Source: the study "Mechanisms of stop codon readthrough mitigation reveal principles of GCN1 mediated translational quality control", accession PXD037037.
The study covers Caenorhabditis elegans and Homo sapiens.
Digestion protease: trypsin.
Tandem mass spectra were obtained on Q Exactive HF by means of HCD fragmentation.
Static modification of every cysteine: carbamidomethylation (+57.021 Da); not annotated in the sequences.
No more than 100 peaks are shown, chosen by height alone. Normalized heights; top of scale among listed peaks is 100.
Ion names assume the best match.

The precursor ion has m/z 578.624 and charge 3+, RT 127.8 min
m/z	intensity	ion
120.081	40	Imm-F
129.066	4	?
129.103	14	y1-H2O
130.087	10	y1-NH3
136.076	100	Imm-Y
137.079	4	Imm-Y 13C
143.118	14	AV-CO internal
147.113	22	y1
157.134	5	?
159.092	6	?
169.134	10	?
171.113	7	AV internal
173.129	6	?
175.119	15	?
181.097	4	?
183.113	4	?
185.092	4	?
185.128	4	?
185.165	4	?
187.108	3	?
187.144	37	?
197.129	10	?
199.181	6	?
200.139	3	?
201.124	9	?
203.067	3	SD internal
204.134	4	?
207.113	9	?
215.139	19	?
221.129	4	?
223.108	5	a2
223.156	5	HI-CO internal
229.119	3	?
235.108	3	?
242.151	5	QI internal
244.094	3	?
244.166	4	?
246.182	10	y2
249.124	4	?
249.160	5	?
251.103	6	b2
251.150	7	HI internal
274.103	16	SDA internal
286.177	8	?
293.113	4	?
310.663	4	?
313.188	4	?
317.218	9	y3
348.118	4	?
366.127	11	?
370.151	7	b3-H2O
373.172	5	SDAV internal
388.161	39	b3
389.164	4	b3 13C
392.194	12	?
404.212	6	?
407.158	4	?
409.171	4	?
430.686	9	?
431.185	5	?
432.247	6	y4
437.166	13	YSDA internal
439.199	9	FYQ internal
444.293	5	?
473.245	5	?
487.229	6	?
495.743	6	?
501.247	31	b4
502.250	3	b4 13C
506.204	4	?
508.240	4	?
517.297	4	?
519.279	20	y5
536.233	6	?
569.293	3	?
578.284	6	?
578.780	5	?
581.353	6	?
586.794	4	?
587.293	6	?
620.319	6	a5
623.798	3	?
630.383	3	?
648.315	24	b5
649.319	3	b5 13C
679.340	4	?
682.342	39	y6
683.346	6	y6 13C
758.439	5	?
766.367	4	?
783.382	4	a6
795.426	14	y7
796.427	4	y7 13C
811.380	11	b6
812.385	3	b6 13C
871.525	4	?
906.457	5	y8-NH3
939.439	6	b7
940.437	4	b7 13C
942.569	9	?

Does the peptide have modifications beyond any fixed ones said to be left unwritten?
No, there is none to report.

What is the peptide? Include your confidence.
#1 SYHIFYQIYSDAVK - almost certain, 99%